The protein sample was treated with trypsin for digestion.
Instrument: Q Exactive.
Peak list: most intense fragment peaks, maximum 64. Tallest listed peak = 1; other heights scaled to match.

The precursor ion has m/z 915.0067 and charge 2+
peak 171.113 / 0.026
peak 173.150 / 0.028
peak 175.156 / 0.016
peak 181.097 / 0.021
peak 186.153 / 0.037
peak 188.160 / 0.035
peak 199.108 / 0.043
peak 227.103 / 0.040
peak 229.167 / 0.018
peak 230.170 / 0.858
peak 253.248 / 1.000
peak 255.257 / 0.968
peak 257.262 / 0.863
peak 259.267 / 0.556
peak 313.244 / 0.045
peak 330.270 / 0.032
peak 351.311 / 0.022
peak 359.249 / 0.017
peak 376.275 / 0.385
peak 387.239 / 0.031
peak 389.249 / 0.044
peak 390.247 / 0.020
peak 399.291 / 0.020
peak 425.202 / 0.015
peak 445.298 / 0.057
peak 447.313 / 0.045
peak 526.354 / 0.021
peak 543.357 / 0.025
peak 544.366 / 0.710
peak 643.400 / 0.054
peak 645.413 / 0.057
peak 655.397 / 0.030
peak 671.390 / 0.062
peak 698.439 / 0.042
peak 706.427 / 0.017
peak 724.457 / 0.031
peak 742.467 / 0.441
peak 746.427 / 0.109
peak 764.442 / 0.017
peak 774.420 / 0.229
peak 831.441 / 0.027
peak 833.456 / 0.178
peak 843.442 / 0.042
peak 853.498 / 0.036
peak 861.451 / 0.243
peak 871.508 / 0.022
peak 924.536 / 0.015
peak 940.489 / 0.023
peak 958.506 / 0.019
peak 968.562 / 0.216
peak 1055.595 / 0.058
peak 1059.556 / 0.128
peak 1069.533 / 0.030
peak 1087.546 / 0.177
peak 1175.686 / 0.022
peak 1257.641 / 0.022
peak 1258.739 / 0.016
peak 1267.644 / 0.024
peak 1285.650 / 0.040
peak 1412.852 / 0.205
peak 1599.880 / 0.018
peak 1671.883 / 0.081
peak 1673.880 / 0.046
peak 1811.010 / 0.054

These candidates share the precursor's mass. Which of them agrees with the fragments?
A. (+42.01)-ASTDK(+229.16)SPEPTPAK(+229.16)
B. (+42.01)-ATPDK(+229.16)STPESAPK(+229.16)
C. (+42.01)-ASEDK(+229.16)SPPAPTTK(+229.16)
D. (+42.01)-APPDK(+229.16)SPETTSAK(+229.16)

A fits best.

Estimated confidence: 99%
What each peak is: cleaved tag at 230.170 | y3 at 544.366 | y5 at 742.467 | y1 at 376.275 | b6 at 861.451 | b5 at 774.420 | y7 at 968.562 | y9 at 1412.852 | a6 at 833.456 | b8 at 1087.546 | a8 at 1059.556 | a5 at 746.427 | int K(+229.16)SPE at 671.390 | y8 at 1055.595 | y4 at 645.413 | y2 at 447.313 | b6-H2O at 843.442 | b10 at 1285.650 | y6-H2O at 853.498 | y5-H2O at 724.457 | b8-H2O at 1069.533 | b10-H2O at 1267.644 | b7-H2O at 940.489 | y6 at 871.508 | y3-H2O at 526.354 | b7 at 958.506 | y10 2+ at 764.442 | y1-NH3 at 359.249 | int PEPT at 425.202